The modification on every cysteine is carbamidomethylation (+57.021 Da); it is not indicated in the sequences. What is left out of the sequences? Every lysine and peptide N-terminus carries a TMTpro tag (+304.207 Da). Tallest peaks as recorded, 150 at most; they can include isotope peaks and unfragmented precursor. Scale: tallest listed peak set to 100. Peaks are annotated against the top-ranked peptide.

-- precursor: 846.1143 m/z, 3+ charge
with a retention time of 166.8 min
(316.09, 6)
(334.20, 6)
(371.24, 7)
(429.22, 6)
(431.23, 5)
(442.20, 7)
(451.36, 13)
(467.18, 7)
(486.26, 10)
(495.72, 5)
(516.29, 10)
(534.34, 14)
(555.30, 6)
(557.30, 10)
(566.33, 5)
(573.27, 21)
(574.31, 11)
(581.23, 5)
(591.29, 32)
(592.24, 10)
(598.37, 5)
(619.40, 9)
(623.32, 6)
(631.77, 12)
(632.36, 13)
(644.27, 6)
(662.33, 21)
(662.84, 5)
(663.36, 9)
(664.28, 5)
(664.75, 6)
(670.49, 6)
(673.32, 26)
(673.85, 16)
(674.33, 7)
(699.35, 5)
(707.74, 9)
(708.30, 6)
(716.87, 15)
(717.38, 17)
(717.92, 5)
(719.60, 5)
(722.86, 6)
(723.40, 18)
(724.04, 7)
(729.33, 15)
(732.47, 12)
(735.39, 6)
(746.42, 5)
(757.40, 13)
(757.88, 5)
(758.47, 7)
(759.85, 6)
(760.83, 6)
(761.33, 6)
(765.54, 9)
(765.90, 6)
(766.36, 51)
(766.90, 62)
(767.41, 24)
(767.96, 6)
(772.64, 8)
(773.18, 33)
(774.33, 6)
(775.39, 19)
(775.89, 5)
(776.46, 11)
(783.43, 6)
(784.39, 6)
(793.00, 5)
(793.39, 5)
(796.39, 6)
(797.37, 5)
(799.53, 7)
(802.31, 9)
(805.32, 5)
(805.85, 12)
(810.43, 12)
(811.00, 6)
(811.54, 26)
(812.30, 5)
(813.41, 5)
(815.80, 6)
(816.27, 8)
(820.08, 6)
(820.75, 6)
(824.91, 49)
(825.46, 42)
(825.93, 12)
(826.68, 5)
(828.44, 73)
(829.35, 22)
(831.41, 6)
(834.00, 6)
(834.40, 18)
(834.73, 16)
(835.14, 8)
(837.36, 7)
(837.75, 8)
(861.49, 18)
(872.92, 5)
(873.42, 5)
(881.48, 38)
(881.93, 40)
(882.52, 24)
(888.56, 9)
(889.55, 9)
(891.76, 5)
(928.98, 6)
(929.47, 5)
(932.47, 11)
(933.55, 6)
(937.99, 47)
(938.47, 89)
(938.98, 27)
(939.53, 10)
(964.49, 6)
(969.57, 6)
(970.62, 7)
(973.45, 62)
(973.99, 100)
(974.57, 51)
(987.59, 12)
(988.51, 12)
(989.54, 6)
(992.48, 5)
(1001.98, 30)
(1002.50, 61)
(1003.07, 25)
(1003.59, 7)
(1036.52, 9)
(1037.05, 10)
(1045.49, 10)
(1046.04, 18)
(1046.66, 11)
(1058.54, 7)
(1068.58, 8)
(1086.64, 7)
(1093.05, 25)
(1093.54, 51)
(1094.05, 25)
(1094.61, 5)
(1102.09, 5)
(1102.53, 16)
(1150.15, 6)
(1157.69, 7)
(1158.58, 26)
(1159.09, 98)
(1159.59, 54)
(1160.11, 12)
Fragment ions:
| m/z | ion |
|---|---|
| 334.20 | y3 +LDS |
| 534.34 | y5 +SL |
| 591.29 | y6 +G |
| 662.33 | y7 +A |
| 775.39 | y8 +I |
| 888.56 | y9 +I |
| 987.59 | y10 +V |
| 619.40 | b3 +AQD |
| 732.47 | b4 +I |
| 861.49 | b5 +E |
| 932.47 | b6 +A |
| 824.91 | b14^2 |
| 881.93 | b15^2 +I |
| 938.47 | b16^2 +I |
| 973.99 | b17^2 +A |
| 1002.50 | b18^2 +G |
| 1045.49 | b19^2 +S |
| 1159.09 | b21^2 +LL |
| 516.29 | y5-H2O |
| 573.27 | y6-H2O |
| 757.40 | y8-H2O |
| 486.26 | b2-H2O |
| 766.36 | b13-H2O^2 |
| 592.24 | y6 iso1 |
| 933.55 | b6 iso1 |
Assignment: AQDIEAGDGTTSVVIIAGSLLDS
Match probability: 90%
PTMs: only the fixed ones
Monoisotopic mass: 2535.3240 Da
Precursor error: -1.2 ppm
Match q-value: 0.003
From protein: T-complex protein 1 subunit delta (CCT4, P50991)
Location: 97-119
Taxon: Homo sapiens
Measured neutral mass: 2535.321 Da
Peptide ends: one end was not made by the enzyme
Order not shown by the fragments: A1-D3, G7-V13, D22-S23

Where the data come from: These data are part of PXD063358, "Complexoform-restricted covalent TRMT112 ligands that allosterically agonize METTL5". Taxonomy: Homo sapiens. The proteins were cleaved with trypsin. Fragmentation: CID. Fragment tolerance: 0.5 m/z.